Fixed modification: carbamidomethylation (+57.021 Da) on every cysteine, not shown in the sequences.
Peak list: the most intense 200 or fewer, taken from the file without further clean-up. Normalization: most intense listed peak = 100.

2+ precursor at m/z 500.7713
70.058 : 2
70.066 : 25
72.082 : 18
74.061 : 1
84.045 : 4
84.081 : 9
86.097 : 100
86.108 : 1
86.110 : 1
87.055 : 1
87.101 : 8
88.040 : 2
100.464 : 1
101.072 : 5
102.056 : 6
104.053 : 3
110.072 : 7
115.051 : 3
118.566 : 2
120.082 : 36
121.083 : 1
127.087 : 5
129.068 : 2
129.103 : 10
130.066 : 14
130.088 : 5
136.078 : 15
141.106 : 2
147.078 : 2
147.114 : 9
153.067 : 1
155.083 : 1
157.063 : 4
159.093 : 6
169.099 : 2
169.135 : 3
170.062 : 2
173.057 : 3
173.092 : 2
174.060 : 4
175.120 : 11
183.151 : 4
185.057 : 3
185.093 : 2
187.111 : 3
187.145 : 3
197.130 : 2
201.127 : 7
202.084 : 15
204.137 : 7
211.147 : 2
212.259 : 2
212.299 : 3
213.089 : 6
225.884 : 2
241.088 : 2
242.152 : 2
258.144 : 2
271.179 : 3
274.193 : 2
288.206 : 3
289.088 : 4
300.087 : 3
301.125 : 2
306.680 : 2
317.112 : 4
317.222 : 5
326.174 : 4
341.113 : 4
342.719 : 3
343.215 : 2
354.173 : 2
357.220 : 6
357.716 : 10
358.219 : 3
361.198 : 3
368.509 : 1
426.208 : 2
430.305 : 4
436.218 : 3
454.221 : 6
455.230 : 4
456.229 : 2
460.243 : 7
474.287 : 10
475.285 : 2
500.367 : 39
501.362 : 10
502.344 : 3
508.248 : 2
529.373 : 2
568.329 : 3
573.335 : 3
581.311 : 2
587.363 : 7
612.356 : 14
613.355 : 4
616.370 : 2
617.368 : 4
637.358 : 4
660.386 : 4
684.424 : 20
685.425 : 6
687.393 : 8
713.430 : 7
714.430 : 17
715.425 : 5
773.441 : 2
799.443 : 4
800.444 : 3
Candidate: SNDPLLWR 99%
Calculated mass: 999.5138 Da; Explained intensity: 34%; Bonds covered: 6 of 7; From protein: F-box only protein 7 (FBXO7, Q9Y3I1); Protein positions: 366-373; Taxon: Homo sapiens; Peptide ends: one end was not made by the enzyme; Order not fixed by the main ion series: S1-N2
Assigned peaks: immonium P at 70.066, immonium L/I at 86.097, immonium N at 87.055, immonium D at 88.040, immonium W at 159.093, y1 at 175.120, b2-NH3 at 185.057, b2 at 202.084, b3-NH3 at 300.087, b3 at 317.112, internal-DPL at 326.174, y5²⁺ at 342.719, y2 at 361.198, y3 at 474.287, y4 at 587.363, y5 at 684.424, y5+i at 685.425, y6 at 799.443, y6+i at 800.444

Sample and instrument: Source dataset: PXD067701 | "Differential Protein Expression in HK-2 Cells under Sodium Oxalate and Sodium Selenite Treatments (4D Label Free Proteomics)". Sample source (organism): Homo sapiens. Recorded for this sample: strain: HK-2; material: cells. Protein cleavage by trypsin. Precursors were fragmented using HCD; instrument: Q Exactive.